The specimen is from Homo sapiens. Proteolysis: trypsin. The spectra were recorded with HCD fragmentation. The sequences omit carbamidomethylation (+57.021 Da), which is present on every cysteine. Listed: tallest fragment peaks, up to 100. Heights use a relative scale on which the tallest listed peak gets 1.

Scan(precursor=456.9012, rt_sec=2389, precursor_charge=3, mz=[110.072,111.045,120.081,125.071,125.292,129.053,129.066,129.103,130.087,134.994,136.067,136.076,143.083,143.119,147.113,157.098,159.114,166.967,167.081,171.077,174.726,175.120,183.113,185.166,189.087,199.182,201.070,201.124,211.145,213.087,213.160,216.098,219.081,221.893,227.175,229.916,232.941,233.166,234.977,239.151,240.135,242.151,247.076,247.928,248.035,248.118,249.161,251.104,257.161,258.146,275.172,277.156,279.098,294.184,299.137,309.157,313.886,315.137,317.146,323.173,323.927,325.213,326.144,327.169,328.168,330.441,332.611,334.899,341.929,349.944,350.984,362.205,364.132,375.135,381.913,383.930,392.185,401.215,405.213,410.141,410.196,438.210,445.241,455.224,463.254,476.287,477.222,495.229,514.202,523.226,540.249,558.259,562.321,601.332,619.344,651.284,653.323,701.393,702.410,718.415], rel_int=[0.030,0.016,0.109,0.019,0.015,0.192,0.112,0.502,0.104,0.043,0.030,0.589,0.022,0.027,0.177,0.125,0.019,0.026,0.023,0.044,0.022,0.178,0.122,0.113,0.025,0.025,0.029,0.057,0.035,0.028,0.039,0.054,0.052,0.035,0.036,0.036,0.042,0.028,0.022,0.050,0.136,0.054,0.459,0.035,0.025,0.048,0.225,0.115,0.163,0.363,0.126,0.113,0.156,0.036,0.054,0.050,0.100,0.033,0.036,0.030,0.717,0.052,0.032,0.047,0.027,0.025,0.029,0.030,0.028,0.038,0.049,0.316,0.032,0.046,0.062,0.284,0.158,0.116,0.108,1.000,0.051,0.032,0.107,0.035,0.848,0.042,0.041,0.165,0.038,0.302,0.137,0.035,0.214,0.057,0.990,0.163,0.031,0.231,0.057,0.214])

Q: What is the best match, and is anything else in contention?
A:
1. MDYLQVGVTSQK (firm)

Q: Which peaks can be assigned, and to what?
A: 129.103 y1-H2O, 130.087 y1-NH3, 136.076 Y immonium, 147.113 y1, 157.098 internal VG, 171.077 internal TS-H2O, 183.113 internal VT-H2O, 189.087 internal TS, 201.124 internal VT, 216.098 internal SQ, 219.081 a2, 242.151 internal LQ, 247.076 b2, 249.161 internal YL-CO, 251.104 internal DY-CO, 257.161 y2-H2O, 258.146 y2-NH3, 275.172 y2, 277.156 internal YL, 279.098 internal DY, 299.137 internal TSQ-H2O, 317.146 internal TSQ, 362.205 y3, 392.185 internal DYL, 405.213 internal YLQ, 410.141 b3, 445.241 y4-H2O, 463.254 y4, 495.229 a4, 523.226 b4, 562.321 y5, 601.332 y6-H2O, 619.344 y6, 651.284 b5, 701.393 y7-NH3, 718.415 y7

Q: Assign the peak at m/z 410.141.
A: m/z 410.141 is assigned as b3, that is, the first 3 residues (MDY), charge 1+.